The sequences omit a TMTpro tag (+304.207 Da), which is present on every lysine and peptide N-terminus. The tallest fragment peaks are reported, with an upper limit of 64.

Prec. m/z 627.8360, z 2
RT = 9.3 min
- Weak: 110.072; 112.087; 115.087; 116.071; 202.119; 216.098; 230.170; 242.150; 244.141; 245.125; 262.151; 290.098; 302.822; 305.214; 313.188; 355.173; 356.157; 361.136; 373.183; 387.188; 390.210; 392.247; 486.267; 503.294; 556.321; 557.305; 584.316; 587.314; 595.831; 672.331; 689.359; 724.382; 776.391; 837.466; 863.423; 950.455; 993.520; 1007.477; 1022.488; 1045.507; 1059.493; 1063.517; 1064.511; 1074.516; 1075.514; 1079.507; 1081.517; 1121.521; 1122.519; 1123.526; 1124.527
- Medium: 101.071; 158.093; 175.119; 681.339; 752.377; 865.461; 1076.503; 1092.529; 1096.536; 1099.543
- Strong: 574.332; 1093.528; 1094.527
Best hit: SSSDALQSR
Posterior probability: 99%
Modifications: only the fixed ones; Calculated monoisotopic mass: 1253.6536 Da; Matched intensity: 51%; Backbone bonds with an ion: 8 of 8; Taxon: Mus musculus
Fragment ions: 175.119 -> y(1) | 262.151 -> y(2) | 390.210 -> y(3) | 503.294 -> y(4) | 574.332 -> y(5) | 689.359 -> y(6) | 776.391 -> y(7) | 863.423 -> y(8) | 392.247 -> b(1) | 681.339 -> b(4) | 752.377 -> b(5) | 865.461 -> b(6) | 993.520 -> b(7) | 158.093 -> y(1)-NH3 | 244.141 -> y(2)-H2O | 245.125 -> y(2)-NH3 | 373.183 -> y(3)-NH3 | 486.267 -> y(4)-NH3 | 556.321 -> y(5)-H2O | 557.305 -> y(5)-NH3 | 672.331 -> y(6)-NH3 | 1063.517 -> b(8)-NH3 | 724.382 -> a(5) | 837.466 -> a(6) | 216.098 -> int QS | 242.150 -> int LQ | 290.098 -> int SSD | 313.188 -> int ALQ | 361.136 -> int SSDA | 387.188 -> int SDAL | 101.071 -> Q immonium | 112.087 -> R-NH3 immonium | 305.214 -> cleaved tag

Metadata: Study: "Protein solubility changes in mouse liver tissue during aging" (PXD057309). The sample originates from Mus musculus. Recorded for this sample: run type: fraction series; material: liver; fraction: 15. Digestion: trypsin. Fragmentation: HCD; instrument: Orbitrap Exploris 480.